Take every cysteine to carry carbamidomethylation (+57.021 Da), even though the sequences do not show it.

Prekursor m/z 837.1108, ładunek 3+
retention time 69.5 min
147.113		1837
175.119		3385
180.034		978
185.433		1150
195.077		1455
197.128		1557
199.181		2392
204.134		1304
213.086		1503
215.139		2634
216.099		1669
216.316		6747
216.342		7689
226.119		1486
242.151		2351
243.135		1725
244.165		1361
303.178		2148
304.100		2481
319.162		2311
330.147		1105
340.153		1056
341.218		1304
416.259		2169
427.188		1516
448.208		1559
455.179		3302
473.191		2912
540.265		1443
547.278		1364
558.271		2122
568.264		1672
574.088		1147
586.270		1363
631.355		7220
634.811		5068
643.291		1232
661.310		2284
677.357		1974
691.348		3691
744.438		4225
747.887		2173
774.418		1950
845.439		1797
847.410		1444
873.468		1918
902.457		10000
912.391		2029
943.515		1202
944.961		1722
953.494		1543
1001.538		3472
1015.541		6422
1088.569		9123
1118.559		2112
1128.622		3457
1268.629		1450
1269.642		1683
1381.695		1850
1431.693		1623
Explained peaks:
y1+ 147.113
y2+ 204.134
internal IGA 242.151
y3+ 319.162
internal NLL 341.218
y4+ 448.208
y5+ 547.278
b11++ 634.811
y6+ 661.310
b12++ 691.348
b13++ 747.887
y8+ 845.439
y9+ 902.457
b8+ 953.494
y10+ 1015.541
y11+ 1128.622
b11+ 1268.629
b11+ iso1 1269.642
b12+ 1381.695
Peptide call: FRGHLDNISNNLLIGAINVEN(deam)GK (98%)
Modifications: deamidation on N21
Chemical formula: C109H177N33O35
Monoisotopic mass: 2508.3085 Da
Precursor error: +0.8 ppm
Intensity explained: 35%
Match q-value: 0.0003
Protein: Aconitate hydratase, mitochondrial (ACO2, P20004)
Observed mass: 2508.311 Da
Order not fixed by the main ion series: F1-I8, S9-N11, A16-I17

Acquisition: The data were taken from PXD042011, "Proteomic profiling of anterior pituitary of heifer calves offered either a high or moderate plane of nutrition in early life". Sample: Bos taurus. Recorded for this sample: material: anterior pituitary; treatment: high plane of nutrition; time: 21 weeks of age. The proteins were cleaved with trypsin. Fragment spectra were generated by HCD and measured on Q Exactive HF.